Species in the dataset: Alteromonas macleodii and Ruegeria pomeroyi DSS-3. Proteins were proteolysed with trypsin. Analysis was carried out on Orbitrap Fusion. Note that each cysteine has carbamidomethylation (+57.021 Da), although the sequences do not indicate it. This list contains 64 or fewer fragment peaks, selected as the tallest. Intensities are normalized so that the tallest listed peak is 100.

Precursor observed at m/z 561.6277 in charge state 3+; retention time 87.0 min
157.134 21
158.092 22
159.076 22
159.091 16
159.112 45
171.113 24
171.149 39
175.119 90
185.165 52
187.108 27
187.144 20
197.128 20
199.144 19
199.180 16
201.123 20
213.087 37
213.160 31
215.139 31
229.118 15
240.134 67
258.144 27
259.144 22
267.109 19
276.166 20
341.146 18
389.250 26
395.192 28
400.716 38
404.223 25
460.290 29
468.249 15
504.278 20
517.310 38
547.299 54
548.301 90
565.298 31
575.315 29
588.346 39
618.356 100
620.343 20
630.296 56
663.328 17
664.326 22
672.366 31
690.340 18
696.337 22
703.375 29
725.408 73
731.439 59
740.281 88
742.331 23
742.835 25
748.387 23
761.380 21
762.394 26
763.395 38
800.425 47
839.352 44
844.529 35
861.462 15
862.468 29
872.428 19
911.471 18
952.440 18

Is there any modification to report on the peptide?
No modifications to list.

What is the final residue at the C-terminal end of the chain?
Arginine, written R.

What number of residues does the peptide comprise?
14 residues long.

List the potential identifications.
HEETQDVLLTLQTR
Conf.: confident, 99%

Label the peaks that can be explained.
y1+ 175.119
y2+ 276.166
y3+ 404.223
y4+ 517.310
y5+ 618.356
y6+ 731.439
y7+ 844.529
b2+ 267.109
b6+ 740.281
b7+ 839.352
b8+ 952.440
y1-NH3+ 158.092
y2-NH3+ 259.144

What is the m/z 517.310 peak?
m/z 517.310 corresponds to y4+, i.e. the last 4 residues (LQTR), charge 1+.